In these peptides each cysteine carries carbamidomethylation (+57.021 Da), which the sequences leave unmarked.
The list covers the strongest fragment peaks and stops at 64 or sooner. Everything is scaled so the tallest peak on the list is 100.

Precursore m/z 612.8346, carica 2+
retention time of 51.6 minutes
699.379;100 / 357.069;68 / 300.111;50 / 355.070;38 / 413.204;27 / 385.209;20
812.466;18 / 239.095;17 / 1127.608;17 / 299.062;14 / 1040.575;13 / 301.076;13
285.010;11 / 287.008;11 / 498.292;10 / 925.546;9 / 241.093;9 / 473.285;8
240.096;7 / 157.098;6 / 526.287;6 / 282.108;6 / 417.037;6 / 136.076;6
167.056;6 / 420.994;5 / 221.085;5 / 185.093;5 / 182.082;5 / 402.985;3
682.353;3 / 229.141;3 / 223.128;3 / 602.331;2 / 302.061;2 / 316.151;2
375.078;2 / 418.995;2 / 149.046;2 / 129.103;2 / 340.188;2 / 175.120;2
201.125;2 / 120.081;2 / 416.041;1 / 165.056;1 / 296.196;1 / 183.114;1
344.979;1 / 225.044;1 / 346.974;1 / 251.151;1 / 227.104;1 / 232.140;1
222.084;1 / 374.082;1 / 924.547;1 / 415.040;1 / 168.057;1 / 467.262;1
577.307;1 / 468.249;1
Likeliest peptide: PSDLLPELQGR (99%)
Mods: none; Chemical formula: C53H89N15O18; Monoisotopic mass: 1223.6510 Da; Matched intensity: 45%; Bond coverage: 9 of 10; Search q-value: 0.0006; Species: Brucella abortus; Residues whose order the peaks leave open: L8-Q9
Fragment ions:
mz,ion
157.10,a2
175.12,y1
185.09,b2
232.14,y2
282.11,b3-H2O
316.15,internal-SDL
340.19,internal-LPE
385.21,a4
413.20,b4
468.25,internal-PELQ
473.29,y4
498.29,a5
526.29,b5
602.33,y5
682.35,y6-NH3
699.38,y6
812.47,y7
925.55,y8
1040.58,y9
1127.61,y10

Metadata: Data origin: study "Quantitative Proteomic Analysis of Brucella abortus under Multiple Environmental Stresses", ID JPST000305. The sample was sourced from Brucella abortus. Sample details: strain: 104-M; material: cells. The protein sample was treated with trypsin for digestion. The spectra were recorded on Q Exactive.